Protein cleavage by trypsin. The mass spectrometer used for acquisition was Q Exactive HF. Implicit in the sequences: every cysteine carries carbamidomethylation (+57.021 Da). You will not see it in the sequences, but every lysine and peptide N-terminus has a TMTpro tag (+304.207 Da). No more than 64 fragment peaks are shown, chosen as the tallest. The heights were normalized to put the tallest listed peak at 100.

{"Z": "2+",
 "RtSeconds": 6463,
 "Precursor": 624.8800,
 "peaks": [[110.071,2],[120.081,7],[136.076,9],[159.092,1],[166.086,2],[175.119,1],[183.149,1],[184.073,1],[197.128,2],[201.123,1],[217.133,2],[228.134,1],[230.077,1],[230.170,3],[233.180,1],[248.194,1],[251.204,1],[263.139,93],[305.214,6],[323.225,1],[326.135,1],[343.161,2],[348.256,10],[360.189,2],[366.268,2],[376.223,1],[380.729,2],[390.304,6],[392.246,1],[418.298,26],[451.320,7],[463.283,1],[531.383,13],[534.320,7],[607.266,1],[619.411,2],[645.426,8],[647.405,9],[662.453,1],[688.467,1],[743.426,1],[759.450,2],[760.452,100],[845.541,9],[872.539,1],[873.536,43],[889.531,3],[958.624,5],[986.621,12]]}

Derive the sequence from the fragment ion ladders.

The precursor ion at m/z 624.8800 carries charge 2+, so its neutral mass is 1247.745 Da.

With water plus a proton (19.018) as the starting point, the y ladder from the C-terminus reads:
y1 166.086: +147.068 = F
y2 263.139: +97.053 = P
y3 376.223: +113.084 = L/I
Intact peptide (MH+) less the final y ion: 872.53 = an unresolved gap

Beginning at a proton (1.007), read the b ions from the N-terminus:
b1 418.298: +417.291 = L/I with the terminal +304.21
b2 531.383: +113.085 = L/I
b3 645.426: +114.043 = N
b4 760.452: +115.026 = D
b5 873.536: +113.084 = L/I
b6 986.621: +113.085 = L/I
MH+ less water exceeds the last b ion by 244.12, corresponding to a gap that fits F + P, or L/I + M (order open)

The matched peptide is ILNDLLPF, calculated mass 1247.745 Da. The steps do not tell L from I, so the letters chosen there are not shown by the ladders.

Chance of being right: 99%
Interpreted peaks:
m/z 166.086: y1+
m/z 263.139: y2+
m/z 376.223: y3+
m/z 418.298: b1+
m/z 531.383: b2+
m/z 645.426: b3+
m/z 760.452: b4+
m/z 873.536: b5+
m/z 986.621: b6+
m/z 743.426: b4-NH3+
m/z 390.304: a1+
m/z 845.541: a5+
m/z 958.624: a6+
m/z 228.134: int. LN
m/z 230.077: int. ND
m/z 343.161: int. LND
m/z 120.081: imm. F
m/z 305.214: cleaved tag